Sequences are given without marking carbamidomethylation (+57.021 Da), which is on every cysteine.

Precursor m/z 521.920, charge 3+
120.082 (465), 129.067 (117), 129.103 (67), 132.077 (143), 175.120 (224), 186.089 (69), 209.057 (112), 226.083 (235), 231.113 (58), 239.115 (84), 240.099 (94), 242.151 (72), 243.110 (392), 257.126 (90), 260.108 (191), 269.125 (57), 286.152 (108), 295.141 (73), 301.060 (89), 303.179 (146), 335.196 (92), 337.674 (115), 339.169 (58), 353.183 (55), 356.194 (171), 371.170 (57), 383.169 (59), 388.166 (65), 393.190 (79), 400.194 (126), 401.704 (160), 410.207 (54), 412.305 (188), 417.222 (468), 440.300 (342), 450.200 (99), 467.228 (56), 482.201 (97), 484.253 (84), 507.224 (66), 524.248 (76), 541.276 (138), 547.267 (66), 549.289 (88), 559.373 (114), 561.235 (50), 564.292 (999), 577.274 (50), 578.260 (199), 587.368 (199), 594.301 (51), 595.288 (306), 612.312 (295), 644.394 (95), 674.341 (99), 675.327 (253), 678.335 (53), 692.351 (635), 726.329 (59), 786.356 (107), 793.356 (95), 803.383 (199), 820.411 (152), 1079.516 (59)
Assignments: y4 at 564.292, y5 at 692.351, y3 at 417.222, imm F at 120.082, b2 at 243.110, b6-17 at 595.288, b6 at 612.312, y5-17 at 675.327, b2-17 at 226.083, y1 at 175.120, y6-17 at 803.383, int. MQ at 260.108, b3 at 356.194, y6 at 820.411, y2 at 303.179, b5 at 541.276, y3-17 at 400.194, int. GA at 129.067, y2-17 at 286.152, int. QQ at 257.126, b4 at 484.253, b5-17 at 524.248, int. QL at 242.151, int. QG at 186.089, y4-17 at 547.267, int. MQQ at 388.166, y9 at 1079.516, b7-17 at 726.329, b3-17 at 339.169, b4-17 at 467.228, b6-18 at 594.301
Candidate peptides:
1) NQLQGAMQQFNQR via the M+1 peak (0.90)
Theoretical neutral mass: 1561.7420 Da
Cleavages seen: 11 of 12
Organism: Homo sapiens

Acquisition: The sample derives from Homo sapiens. Proteins were proteolysed with trypsin. MS/MS fragmentation: HCD.